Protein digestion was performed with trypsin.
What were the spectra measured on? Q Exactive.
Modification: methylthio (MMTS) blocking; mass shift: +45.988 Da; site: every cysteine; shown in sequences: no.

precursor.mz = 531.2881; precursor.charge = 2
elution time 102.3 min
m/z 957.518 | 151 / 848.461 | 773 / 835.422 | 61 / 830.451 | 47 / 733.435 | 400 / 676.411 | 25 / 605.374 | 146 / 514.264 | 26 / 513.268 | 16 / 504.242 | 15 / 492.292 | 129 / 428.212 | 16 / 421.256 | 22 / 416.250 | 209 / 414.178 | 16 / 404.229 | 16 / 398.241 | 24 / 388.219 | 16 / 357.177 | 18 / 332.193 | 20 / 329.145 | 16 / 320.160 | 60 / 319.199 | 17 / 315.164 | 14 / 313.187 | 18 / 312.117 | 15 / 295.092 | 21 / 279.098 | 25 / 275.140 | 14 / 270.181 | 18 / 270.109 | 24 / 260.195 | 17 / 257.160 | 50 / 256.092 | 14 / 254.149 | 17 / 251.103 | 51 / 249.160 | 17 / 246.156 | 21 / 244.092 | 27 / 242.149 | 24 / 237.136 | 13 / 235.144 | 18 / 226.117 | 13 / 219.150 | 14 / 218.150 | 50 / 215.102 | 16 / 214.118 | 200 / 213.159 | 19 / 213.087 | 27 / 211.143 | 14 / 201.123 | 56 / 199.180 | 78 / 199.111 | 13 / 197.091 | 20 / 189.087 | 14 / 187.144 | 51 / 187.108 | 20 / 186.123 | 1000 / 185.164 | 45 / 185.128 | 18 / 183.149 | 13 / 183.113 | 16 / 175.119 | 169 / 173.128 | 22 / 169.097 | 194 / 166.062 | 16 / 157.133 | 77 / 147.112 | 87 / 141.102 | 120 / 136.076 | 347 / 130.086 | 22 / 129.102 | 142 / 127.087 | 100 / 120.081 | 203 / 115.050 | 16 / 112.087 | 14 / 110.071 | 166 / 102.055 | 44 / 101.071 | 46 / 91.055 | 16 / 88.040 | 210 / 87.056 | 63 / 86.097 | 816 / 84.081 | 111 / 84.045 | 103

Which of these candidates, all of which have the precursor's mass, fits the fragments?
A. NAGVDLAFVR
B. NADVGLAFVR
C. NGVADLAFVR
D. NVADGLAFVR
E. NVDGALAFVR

Select E (NVDGALAFVR).

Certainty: 0.99
Peak annotations: imm L/I = 86.097, a1 = 87.056, imm D = 88.040, imm R-NH3 = 112.087, imm F = 120.081, internal-AL-CO = 157.133, y1 = 175.119, internal-AL = 185.128, a2 = 186.123, internal-VD-CO = 187.108, b2-NH3 = 197.091, b2 = 214.118, internal-VD = 215.102, internal-GAL = 242.149, internal-DGA = 244.092, y2-NH3 = 257.160, b3-NH3 = 312.117, internal-GALA = 313.187, b3 = 329.145, internal-DGAL = 357.177, y3-NH3 = 404.229, y3 = 421.256, y4 = 492.292, y5 = 605.374, y6 = 676.411, y7 = 733.435, y8-H2O = 830.451, y8 = 848.461